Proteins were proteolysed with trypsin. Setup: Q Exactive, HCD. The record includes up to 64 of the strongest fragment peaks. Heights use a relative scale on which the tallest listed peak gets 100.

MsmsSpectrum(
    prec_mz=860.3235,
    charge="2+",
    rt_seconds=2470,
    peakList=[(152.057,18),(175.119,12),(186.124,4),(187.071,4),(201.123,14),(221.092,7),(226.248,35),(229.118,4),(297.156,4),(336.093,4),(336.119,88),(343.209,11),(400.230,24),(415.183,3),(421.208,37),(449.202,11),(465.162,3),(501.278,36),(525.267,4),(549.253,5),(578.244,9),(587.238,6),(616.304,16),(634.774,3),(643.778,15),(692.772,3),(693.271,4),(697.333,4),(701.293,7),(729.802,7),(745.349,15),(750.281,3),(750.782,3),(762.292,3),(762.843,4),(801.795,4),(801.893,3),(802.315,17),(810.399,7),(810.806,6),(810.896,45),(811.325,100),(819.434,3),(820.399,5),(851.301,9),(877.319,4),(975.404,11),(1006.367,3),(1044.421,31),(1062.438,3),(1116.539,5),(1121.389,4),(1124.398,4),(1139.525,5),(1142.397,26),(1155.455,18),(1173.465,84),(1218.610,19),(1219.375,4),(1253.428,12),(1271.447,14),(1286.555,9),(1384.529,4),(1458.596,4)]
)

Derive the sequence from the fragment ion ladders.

The 2+ precursor ion, m/z 860.3235, has neutral mass 1718.632 Da.

In the y series, reading runs from the C-terminus and begins at water plus a proton (19.018):
y1 175.119: +156.101 = R
y3 343.209: +168.090 = a gap that fits A + P (order open)
y4 400.230: +57.021 = G
y5 501.278: +101.048 = T
y6 616.304: +115.026 = D
y7 745.349: +129.045 = E
y9 975.404: +230.055 = maybe D + D
y10 1142.397: +166.993 = S(+79.97)
y11 1271.447: +129.050 = E
y12 1384.529: +113.082 = L/I
Subtract the last y ion from the whole peptide (MH+): 335.11 = unidentified residues

b series, N-terminal residue first, counted from a proton (1.007):
b2 221.092: +220.085 = a gap that fits G + Y (order open)
b3 336.119: +115.027 = D
b4 449.202: +113.083 = L/I
b5 578.244: +129.042 = E
b ion 1219.375: +641.131 = unidentified residues

Reading, N- to C-terminus: [220.085]DLES[Phospho][230.055]EDTG[168.090]R (unresolved stretches are given as masses). L stands for leucine or isoleucine, which have the same mass.

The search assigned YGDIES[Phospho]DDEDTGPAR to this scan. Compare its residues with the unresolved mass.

220.085: YG, 220.085 by calculation
230.055: DD, 230.054 by calculation
168.090: PA, 168.090 by calculation
The peptide's calculated mass is 1718.631 Da.

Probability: 99%
Explained peaks: {"b(3)": 336.119, "y(11)-H3PO4": 1173.465, "a(4)": 421.208, "y(5)": 501.278, "y(10)-H3PO4": 1044.421, "y(10)": 1142.397, "y(4)": 400.230, "y(6)": 616.304, "y(12)-H3PO4++": 643.778, "y(7)": 745.349, "internal DI-CO": 201.123, "y(11)": 1271.447, "y(11)-H2O": 1253.428, "y(1)": 175.119, "b(4)": 449.202, "y(3)": 343.209, "y(9)": 975.404, "y(12)-H3PO4": 1286.555, "b(5)": 578.244, "y(14)-H3PO4++": 729.802, "b(2)": 221.092, "y(13)-H3PO4++": 701.293, "y(11)-H3PO4++": 587.238, "internal DI": 229.118, "y(14)-H3PO4": 1458.596, "b(10)-H3PO4": 1121.389, "y(12)": 1384.529, "b(8)-H3PO4": 877.319, "b(10)": 1219.375, "y(12)++ iso1": 693.271, "y(10)-H2O": 1124.398, "y(12)++": 692.772, "internal GDIE": 415.183, "y(13)++ iso1": 750.782, "b(7)-H3PO4": 762.292, "y(13)++": 750.281, "b(9)-H3PO4": 1006.367}